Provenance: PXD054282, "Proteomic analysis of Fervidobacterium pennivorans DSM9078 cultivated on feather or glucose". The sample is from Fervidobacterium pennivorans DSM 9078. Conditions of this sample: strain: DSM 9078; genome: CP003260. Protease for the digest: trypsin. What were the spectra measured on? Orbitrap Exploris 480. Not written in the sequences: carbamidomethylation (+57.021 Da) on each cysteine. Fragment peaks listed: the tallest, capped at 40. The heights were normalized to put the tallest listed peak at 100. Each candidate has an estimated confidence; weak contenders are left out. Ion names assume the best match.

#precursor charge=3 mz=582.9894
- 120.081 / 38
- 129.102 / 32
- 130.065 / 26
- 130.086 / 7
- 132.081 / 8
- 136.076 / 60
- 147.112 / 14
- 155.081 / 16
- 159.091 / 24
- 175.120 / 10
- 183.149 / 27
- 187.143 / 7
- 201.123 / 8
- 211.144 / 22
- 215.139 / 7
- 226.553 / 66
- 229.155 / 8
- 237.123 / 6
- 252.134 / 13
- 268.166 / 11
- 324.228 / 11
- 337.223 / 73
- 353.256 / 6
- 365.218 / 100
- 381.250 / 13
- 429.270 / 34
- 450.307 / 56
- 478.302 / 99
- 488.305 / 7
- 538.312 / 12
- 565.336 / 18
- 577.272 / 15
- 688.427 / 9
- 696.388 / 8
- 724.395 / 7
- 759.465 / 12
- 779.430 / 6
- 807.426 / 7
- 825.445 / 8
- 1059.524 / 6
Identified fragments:
129.102 y1-H2O
130.086 y1-NH3
136.076 immonium Y
147.112 y1
159.091 immonium W
175.120 b3-H2O++
488.305 y4
538.312 b5
688.427 y6
724.395 b6
759.465 y7
807.426 b7-H2O
825.445 b7
1059.524 b9
Assignment: RLPNGWTYATVVLEK
Match confidence: confident, 99%
Alternative assignments: none found
PTMs: none | Molecular formula: C81H127N21O22 | Calculated monoisotopic mass: 1745.9465 Da | Error: -0.0 ppm | Cleavages seen: 7 of 14 | Protein match: Methyl-accepting chemotaxis protein (Ferpe_0218, H9UA26) | Protein positions: 256-270 | Taxon: Fervidobacterium pennivorans | Observed mass: 1745.946 Da | Residues the ladder does not order: R1-G5, T10-V11, V12-E14